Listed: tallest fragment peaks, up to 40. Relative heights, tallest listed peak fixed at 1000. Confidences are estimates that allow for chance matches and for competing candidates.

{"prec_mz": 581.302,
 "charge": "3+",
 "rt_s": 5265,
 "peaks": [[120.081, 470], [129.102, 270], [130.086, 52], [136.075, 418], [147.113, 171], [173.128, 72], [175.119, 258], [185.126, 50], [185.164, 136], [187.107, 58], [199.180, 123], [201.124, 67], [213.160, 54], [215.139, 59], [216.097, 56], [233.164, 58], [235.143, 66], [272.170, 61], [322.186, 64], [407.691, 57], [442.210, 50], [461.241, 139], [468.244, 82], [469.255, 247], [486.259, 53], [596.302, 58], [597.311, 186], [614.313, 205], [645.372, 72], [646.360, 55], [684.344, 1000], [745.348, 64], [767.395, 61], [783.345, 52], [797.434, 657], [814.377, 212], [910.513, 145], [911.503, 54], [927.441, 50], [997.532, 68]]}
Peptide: SPTSIQMSIISQFFR
Confidence: 99%
Not ruled out: none close
Mods: none
Molecular formula: C78H124N20O23S
Monoisotopic mass: 1740.8869 Da
Explained intensity: 64%
Cleavages seen: 10 of 14
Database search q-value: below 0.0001
From protein: Thioredoxin domain-containing protein (100122126, A0A7M7G729)
Position in protein: 140-154
Taxon: Nasonia vitripennis
Peak identities: 684.344 = y5; 797.434 = y6; 120.081 = imm(F); 175.119 = y1; 469.255 = y3; 814.377 = b8-H2O; 614.313 = b6; 597.311 = y4; 910.513 = y7; 468.244 = b5-H2O; 173.128 = int. SI-CO; 201.124 = int. SI; 322.186 = y2; 745.348 = b7; 596.302 = b6-H2O; 216.097 = int. SQ; 486.259 = b5

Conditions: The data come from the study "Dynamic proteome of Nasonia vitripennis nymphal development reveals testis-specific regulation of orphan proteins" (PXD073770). Organism of origin: Nasonia vitripennis. The proteins underwent trypsin digestion. Recorded on Q Exactive HF.